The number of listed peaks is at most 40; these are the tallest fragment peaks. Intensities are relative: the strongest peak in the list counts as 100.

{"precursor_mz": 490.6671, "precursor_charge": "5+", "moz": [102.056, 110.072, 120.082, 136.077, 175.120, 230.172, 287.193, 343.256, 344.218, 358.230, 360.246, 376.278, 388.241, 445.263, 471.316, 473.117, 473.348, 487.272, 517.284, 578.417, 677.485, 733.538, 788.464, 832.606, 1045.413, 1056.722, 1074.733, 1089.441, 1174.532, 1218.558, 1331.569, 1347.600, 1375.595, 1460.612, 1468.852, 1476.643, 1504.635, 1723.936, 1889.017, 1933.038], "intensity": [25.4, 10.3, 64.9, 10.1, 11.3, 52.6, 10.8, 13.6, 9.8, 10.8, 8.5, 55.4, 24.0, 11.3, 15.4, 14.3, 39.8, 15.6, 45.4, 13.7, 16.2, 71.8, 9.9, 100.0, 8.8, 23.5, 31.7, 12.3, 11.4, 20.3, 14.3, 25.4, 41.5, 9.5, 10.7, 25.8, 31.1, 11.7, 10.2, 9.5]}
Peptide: [TMT6plex]-GTEFENSTLEEIVK[TMT6plex]K[TMT6plex] plus a calcium ion in place of two protons (+37.947 Da), site not determined [90%]
Species: Cupriavidus necator
Fragment assignments: 832.606 (y3); 733.538 (y2); 120.082 (imm. F); 376.278 (y1); 230.172 (cleaved tag); 517.284 (b3); 1375.595 (b10); 473.348 (y4(2+)); 1074.733 (y5); 1504.635 (b11); 1476.643 (a11); 102.056 (imm. E); 1347.600 (a10); 388.241 (b2); 1056.722 (y5-H2O); 287.193 (b1); 1933.038 (y12); 360.246 (a2)

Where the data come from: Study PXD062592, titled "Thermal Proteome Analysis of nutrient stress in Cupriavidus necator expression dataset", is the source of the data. Derived from Cupriavidus necator H16. The sample: strain: H16; material: cells. The protease used was trypsin. Which instrument? Q Exactive. Note that fragments of known charge are reported as if singly charged.